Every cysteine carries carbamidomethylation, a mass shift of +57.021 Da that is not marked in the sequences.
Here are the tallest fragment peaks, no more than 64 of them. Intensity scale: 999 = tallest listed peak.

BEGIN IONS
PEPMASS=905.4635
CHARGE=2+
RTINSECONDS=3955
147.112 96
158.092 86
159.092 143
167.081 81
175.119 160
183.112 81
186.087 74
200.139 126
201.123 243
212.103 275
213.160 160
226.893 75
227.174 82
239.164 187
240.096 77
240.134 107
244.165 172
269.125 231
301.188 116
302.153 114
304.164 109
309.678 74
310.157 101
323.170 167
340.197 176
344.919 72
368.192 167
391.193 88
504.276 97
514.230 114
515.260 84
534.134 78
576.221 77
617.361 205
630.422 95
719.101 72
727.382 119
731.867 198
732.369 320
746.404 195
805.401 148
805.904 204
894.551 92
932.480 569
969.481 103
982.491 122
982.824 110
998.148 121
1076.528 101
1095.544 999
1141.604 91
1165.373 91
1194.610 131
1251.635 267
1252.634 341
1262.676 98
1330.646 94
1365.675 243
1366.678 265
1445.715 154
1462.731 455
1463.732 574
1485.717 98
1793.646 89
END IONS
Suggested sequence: LSFPNGVYWELLSER
Confidence in the match: high
Mods: none; Chemical formula: C85H124N20O24; Calculated mass: 1808.9097 Da; Source protein: LD30155p (lost, Q9VN21); Residues: 242-256; Neutral mass: 1808.912 Da
Fragment matches:
- 1095.544: y8
- 1463.732: y12 isotope
- 932.480: y7
- 1462.731: y12
- 1252.634: y10 isotope
- 732.369: y12++ isotope
- 212.103: int. PN
- 1251.635: y10
- 1366.678: y11 isotope
- 201.123: b2
- 1365.675: y11
- 269.125: int. PNG
- 617.361: y5
- 805.904: y13++ isotope
- 731.867: y12++
- 746.404: y6
- 368.192: int. PNGV
- 175.119: y1
- 1445.715: y12-NH3
- 805.401: y13++
- 159.092: W immonium
- 1194.610: y9
- 304.164: y2
- 504.276: y4
- 391.193: y3
- 158.092: y1-NH3
- 227.174: int. LL
- 183.112: b2-H2O

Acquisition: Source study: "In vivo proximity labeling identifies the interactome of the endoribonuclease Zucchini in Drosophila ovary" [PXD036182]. This sample is of Drosophila melanogaster origin. The peptides come from proteins digested with trypsin. The instrument in this experiment was Orbitrap Eclipse; ions were fragmented by HCD.